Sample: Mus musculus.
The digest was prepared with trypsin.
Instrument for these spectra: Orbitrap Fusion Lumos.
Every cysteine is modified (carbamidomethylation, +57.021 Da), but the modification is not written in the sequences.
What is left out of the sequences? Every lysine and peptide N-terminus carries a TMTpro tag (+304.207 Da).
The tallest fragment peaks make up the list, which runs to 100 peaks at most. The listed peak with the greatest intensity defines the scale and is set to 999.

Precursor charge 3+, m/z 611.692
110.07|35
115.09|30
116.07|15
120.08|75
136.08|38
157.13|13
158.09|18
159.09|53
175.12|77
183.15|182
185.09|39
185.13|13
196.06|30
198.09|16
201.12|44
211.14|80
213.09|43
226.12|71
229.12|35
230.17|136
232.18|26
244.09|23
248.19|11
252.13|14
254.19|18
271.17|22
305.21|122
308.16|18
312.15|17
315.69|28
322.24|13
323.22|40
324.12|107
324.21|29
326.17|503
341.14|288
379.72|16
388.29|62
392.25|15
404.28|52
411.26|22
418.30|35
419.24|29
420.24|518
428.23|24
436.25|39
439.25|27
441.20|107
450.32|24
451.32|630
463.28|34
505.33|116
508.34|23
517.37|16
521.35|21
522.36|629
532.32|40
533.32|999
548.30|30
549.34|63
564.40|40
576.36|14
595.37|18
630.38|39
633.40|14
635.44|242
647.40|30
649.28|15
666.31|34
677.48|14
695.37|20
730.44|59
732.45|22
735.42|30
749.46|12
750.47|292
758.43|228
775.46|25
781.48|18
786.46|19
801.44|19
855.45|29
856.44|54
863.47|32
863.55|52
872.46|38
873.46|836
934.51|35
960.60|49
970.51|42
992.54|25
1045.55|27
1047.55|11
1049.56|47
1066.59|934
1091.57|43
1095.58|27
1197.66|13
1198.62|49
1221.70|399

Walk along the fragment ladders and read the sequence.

With a charge of 3+, the precursor at m/z 611.692 amounts to 1832.054 Da as a neutral molecule.

y series read C-terminus first; origin at water plus a proton (19.018):
y1 451.32: +432.30 = K(+304.21)
y2 522.36: +71.04 = A
y3 635.44: +113.08 = L/I
y4 750.47: +115.03 = D
y5 863.55: +113.08 = L/I
y6 960.60: +97.05 = P
Gap from the last y ion to MH+: 872.46 = an unresolved gap

The b series goes from the N-terminus, and its starting value is a proton (1.007):
b1 420.24: +419.23 = D with the terminal +304.21
b2 533.32: +113.08 = L/I
b3 630.38: +97.06 = P
b4 758.43: +128.05 = Q
b5 873.46: +115.03 = D
b6 970.51: +97.05 = P
b8 1198.62: +228.11 = a gap that fits D + L/I, or E + V, or M + P (order open)
Last b ion to MH+ minus water: 616.43 = an unresolved gap

The spectrum is assigned to DLPQDPLDLAK, calculated mass 1832.054 Da. The ladders do not distinguish L from I.

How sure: confident
Interpreted peaks: {"157.13": "internal LA-CO", "183.15": "internal LP-CO", "185.09": "internal DP-CO", "185.13": "internal LA", "201.12": "internal LD-CO", "211.14": "internal LP", "213.09": "internal DP", "226.12": "internal PQ", "229.12": "internal LD", "244.09": "internal QD", "305.21": "cleaved tag", "326.17": "internal DPL", "341.14": "internal PQD", "392.25": "a1", "420.24": "b1", "439.25": "internal PLDL", "441.20": "internal DPLD", "451.32": "y1", "505.33": "a2", "522.36": "y2", "533.32": "b2", "630.38": "b3", "635.44": "y3", "666.31": "internal PQDPLD", "730.44": "a4", "732.45": "y4-H2O", "750.47": "y4", "758.43": "b4", "855.45": "b5-H2O", "856.44": "b5-NH3", "863.55": "y5", "873.46": "b5", "960.60": "y6", "970.51": "b6", "1198.62": "b8"}